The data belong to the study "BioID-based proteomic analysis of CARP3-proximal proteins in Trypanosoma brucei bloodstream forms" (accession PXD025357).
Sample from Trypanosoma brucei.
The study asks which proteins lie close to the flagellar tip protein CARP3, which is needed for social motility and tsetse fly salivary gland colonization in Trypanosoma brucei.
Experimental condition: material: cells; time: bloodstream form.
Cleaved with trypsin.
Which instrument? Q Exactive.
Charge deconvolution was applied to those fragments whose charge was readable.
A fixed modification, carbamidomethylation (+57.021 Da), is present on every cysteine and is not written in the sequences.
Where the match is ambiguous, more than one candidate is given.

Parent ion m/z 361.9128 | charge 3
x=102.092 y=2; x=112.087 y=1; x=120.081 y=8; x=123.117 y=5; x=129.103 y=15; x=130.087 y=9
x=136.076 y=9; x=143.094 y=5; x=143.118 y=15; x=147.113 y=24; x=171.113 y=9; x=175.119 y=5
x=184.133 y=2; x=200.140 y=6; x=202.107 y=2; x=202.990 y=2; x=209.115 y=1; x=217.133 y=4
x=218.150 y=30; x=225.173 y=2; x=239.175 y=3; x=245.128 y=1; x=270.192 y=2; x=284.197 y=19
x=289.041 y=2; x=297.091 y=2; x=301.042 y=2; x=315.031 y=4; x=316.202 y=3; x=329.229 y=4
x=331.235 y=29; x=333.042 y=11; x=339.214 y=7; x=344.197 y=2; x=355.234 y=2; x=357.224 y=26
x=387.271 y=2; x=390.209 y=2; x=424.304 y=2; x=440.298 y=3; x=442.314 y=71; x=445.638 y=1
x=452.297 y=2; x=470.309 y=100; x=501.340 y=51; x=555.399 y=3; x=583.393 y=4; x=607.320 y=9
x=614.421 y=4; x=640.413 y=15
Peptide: RISLLGIIAK
Estimated probability: 0.99
PTMs: none | Formula: C50H94N14O12 | Mass error: -0.9 ppm | Bonds covered: 8 of 9 | Protein: Uncharacterized protein (Tb06.30P15.360, Q586H9) | Species: Trypanosoma brucei | Observed mass: 1082.717 Da | Residues whose order the peaks leave open: R1-I2
Peak identities: 112.087 is R-NH3 immonium, 129.103 is y1-H2O, 130.087 is y1-NH3, 143.118 is internal-LG-CO, 147.113 is y1, 171.113 is internal-LG, 200.140 is y2-H2O, 218.150 is y2, 270.192 is b2, 284.197 is internal-LLG, 329.229 is a3, 331.235 is y3, 339.214 is b3-H2O, 355.234 is internal-GIIA, 357.224 is b3, 442.314 is a4, 452.297 is b4-H2O, 470.309 is b4, 501.340 is y5, 555.399 is a5, 583.393 is b5, 614.421 is y6, 640.413 is b6